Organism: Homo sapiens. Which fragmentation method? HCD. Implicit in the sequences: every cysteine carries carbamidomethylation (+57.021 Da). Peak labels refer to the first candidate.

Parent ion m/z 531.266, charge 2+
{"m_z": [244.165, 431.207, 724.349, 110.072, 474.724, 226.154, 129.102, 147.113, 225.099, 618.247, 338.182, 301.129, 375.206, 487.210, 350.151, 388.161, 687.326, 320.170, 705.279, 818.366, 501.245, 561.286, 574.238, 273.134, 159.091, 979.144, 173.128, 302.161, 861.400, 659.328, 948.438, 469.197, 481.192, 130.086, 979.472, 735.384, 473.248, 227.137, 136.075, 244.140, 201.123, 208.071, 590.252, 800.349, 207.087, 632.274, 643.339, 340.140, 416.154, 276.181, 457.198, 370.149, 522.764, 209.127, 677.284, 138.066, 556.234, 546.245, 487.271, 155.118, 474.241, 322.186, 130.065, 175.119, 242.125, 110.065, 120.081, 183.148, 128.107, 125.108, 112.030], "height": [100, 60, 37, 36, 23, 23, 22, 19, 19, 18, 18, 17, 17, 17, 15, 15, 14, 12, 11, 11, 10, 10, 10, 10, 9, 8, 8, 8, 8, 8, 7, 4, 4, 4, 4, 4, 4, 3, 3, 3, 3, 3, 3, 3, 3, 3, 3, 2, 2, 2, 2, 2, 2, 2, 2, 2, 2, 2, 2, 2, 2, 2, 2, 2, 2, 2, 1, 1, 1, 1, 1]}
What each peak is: 147.113 = y_1+; 244.165 = y_2+; 375.206 = y_3+; 561.286 = y_4+; 724.349 = y_5+; 861.400 = y_6+; 431.207 = y_6++; 948.438 = y_7+; 474.724 = y_7++; 201.123 = b_2+; 338.182 = b_3+; 501.245 = b_4+; 687.326 = b_5+; 818.366 = b_6+; 129.102 = y_1-H2O+; 130.086 = y_1-NH3+; 226.154 = y_2-H2O+; 227.137 = y_2-NH3+; 320.170 = b_3-H2O+; 242.125 = b_4-H2O++; 800.349 = b_6-H2O+; 173.128 = a_2+; 473.248 = a_4+; 659.328 = a_5+; 207.087 = SH-H2O internal; 225.099 = SH internal; 273.134 = HY-CO internal; 301.129 = HY internal; 350.151 = YW internal; 370.149 = SHY-H2O internal; 388.161 = SHY internal; 481.192 = YWM internal; 487.210 = HYW internal; 574.238 = SHYW internal; 618.247 = HYWM internal; 110.072 = Imm-H; 136.075 = Imm-Y; 159.091 = Imm-W
Plausible peptides: {"LSHYWMPK": "99%"}
Elemental formula: C51H72N12O11S
Organism: Homo sapiens
Measured neutral mass: 1060.517 Da
Order taken from the database: none